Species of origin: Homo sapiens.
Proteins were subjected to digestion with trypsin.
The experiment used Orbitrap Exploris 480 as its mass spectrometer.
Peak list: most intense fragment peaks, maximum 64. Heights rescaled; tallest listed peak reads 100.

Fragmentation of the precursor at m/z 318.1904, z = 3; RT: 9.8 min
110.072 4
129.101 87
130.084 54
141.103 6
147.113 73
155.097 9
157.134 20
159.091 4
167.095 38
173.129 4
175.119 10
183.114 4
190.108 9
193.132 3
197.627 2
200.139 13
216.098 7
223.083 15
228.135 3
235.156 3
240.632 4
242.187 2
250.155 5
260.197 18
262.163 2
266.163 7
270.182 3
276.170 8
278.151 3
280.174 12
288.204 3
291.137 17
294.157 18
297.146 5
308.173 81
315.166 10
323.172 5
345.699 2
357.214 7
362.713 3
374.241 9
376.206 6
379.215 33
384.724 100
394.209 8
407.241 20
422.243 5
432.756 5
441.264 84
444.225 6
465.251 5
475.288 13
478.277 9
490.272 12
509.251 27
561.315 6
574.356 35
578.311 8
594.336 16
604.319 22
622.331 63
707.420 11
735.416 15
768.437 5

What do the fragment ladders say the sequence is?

The precursor sits at m/z 318.1904 with charge 3+, so the neutral mass is 951.549 Da.

y series, read from the C-terminus, starting from water plus a proton (19.018):
y1 147.113: +128.095 = K
y2 260.197: +113.084 = L/I
y3 374.241: +114.044 = N
y4 475.288: +101.047 = T
y5 574.356: +99.068 = V
y6 768.437: +194.081 = H(+57.02)
What is left from the last y ion to MH+: 184.12 = a gap consistent with A + L/I

Putting the steps together: [184.12]H[Carbamidomethyl]VTNLK. This is not a full sequence. Any L could be I.

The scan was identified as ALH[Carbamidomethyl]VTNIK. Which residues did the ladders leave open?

The gap of 184.12 is AL, calculated 184.121.
Calculated mass 951.550 Da; observed 951.549 Da.

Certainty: probable
Labelled peaks: y1 147.113, y2 260.197, y3 374.241, y4 475.288, y5 574.356, y6 768.437, y6++ 384.724, y7++ 441.264, b3++ 190.108, b4 478.277, y1-H2O 129.101, y1-NH3 130.084, y2-H2O 242.187, y3-NH3 357.214, y6-NH3++ 376.206, y7-NH3++ 432.756, b5-H2O 561.315, a2 157.134, int NI-CO 200.139, int TN 216.098, int NI 228.135, int H[Carbamidomethyl]V-CO 266.163, int H[Carbamidomethyl]V 294.157, int LH[Carbamidomethyl] 308.173, int VTN 315.166, int LH[Carbamidomethyl]V 407.241, int H[Carbamidomethyl]VTN 509.251, immonium H 110.072